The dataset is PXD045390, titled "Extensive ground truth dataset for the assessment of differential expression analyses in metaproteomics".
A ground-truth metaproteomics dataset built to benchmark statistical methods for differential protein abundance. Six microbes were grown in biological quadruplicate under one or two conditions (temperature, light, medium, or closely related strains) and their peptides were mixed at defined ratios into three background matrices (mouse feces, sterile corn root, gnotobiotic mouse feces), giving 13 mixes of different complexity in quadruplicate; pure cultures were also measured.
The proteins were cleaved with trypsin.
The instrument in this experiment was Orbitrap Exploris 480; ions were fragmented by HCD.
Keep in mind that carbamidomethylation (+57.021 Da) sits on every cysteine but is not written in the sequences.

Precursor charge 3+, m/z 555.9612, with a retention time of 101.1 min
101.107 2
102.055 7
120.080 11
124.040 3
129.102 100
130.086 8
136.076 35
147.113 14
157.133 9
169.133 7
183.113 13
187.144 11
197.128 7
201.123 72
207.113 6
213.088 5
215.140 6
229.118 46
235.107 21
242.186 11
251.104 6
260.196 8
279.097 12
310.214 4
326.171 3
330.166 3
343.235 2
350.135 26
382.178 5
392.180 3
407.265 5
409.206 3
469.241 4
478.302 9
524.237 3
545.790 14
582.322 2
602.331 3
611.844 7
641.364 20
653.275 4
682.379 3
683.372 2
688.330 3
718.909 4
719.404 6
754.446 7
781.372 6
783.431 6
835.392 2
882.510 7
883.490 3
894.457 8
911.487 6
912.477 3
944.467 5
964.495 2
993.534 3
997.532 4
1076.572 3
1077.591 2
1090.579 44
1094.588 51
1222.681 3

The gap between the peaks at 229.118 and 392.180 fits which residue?
The residue mass of tyrosine (Y) is 163.063, which matches the gap of 163.062.

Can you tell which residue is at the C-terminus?
K (lysine).

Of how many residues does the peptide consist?
It contains 14 residues.

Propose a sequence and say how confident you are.
LDYAIPVLKEDFDK, confident

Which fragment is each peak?
immonium K (101.107), immonium E (102.055), immonium F (120.080), y1-H2O (129.102), y1-NH3 (130.086), immonium Y (136.076), y1 (147.113), a2 (201.123), b2 (229.118), int. IPV (310.214), int. DYA (350.135), y6-H2O++ (382.178), b3 (392.180), y3 (409.206), y4 (524.237), y9++ (545.790), y10++ (602.331), y5 (653.275), int. PVLKED (682.379), y6 (781.372), y7 (894.457), y8 (993.534), y9 (1090.579)
Another precursor seems to contribute: VETLKPDGAIYAFLK (3+, m/z 555.65): y2 (260.196), b3 (330.166), y3 (407.265), y4 (478.302), y5 (641.364), y6 (754.446), y8 (882.510), b9 (911.487), y9 (997.532), y10 (1094.588), y11 (1222.681)